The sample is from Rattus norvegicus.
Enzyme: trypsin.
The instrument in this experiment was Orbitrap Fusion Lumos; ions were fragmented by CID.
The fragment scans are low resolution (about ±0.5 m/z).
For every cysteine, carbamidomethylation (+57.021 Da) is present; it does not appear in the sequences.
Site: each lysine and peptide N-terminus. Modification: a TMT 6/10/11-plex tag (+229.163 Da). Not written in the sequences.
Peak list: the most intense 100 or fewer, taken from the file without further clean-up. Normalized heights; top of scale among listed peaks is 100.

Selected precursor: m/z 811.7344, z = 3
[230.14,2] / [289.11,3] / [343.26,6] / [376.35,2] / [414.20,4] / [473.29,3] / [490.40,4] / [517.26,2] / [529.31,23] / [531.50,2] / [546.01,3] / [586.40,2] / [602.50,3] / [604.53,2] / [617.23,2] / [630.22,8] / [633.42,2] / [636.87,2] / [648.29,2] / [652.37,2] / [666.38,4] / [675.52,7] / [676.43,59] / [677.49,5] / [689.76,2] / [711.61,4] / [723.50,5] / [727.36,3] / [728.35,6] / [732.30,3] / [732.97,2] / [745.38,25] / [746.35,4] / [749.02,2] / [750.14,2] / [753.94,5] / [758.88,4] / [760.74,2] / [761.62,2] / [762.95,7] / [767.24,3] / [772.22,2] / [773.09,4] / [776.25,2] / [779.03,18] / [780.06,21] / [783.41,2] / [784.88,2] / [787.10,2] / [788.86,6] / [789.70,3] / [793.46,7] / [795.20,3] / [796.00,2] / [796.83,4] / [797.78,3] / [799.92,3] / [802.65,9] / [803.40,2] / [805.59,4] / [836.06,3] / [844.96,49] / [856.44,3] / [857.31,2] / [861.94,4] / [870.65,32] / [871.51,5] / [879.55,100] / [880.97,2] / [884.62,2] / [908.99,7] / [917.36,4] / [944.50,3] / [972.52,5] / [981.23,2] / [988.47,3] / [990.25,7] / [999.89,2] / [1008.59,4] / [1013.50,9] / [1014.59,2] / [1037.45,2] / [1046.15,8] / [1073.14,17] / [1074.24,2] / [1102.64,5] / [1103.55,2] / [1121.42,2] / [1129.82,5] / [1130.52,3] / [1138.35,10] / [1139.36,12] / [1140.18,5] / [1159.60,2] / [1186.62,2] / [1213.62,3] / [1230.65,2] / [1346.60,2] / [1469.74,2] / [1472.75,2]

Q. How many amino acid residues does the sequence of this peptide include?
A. A total of 19 residues.

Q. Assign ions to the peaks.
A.
289.11 y2 +NR
617.23 y5 +AQE
745.38 y6 +Q
917.36 y8 +GD
988.47 y9 +A
1102.64 y10 +N
1230.65 y11 +Q
1472.75 y13 +EI
879.55 y15^2+ +ER
972.52 y17^2+ +AD
1046.15 y18^2+ +F
343.26 b1 +L
490.40 b2 +F
676.43 b4 +AD
805.59 b5 +E
666.38 b9^2+
723.50 b10^2+ +N
758.88 b11^2+ +A
844.96 b13^2+ +GD
908.99 b14^2+ +Q
1008.59 b16^2+ +AQ
1073.14 b17^2+ +E
529.31 y4-NH3
727.36 y6-H2O
870.65 y15-H2O^2+
677.49 b4 isotope
746.35 y6 isotope
1103.55 y10 isotope

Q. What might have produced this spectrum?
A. LFADEREIQNAGDQAQENR
ID confidence: very high

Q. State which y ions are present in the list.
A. y2, y5, y6, y8, y9, y10, y11, y13, y15, y17 and y18.